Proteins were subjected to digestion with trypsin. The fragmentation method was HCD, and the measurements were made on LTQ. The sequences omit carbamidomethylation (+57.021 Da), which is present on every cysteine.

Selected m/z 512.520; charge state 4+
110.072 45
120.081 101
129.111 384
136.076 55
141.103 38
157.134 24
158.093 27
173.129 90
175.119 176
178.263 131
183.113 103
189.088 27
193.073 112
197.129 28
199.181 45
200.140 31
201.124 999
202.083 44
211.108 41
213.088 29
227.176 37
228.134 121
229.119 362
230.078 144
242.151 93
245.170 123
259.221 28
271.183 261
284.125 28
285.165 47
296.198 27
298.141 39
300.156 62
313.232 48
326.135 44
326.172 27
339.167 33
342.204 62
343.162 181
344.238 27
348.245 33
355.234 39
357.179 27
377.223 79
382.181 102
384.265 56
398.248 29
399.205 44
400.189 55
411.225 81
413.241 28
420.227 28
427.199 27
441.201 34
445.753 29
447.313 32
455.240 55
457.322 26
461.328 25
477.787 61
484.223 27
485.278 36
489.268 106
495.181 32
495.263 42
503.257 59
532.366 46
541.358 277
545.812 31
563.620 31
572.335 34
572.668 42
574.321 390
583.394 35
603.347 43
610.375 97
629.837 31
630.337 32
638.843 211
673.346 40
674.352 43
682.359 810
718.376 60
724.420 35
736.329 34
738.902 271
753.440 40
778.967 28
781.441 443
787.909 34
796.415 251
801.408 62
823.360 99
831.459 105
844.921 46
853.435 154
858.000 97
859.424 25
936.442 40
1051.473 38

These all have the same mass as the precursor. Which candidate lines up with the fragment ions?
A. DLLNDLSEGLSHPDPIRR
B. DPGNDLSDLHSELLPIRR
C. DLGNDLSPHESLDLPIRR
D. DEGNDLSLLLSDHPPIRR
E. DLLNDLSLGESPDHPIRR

It's A: DLLNDLSEGLSHPDPIRR.

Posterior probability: 99%
Explained peaks:
201.12	a2
682.36	y12(2+)
574.32	y10(2+)
229.12	b2
541.36	y4
738.90	y13(2+)
271.18	y4(2+)
796.42	y14(2+)
638.84	y11(2+)
343.16	internal-LND
175.12	y1
853.44	y15(2+)
230.08	internal-ND
228.13	internal-LN
489.27	y8(2+)
377.22	y6(2+)
300.16	internal-EGL
342.20	b3
455.24	y12(3+)
844.92	y15-NH3(2+)
110.07	H immonium
199.18	internal-LL-CO
202.08	internal-ND-CO
211.11	b2-H2O
753.44	y6
227.18	internal-LL
787.91	y14-NH3(2+)
630.34	y11-H2O(2+) iso1
200.14	internal-LN-CO
545.81	y9(2+)
629.84	y11-H2O(2+)
213.09	internal-PD
445.75	y7(2+)
158.09	y1-NH3
326.17	internal-DPI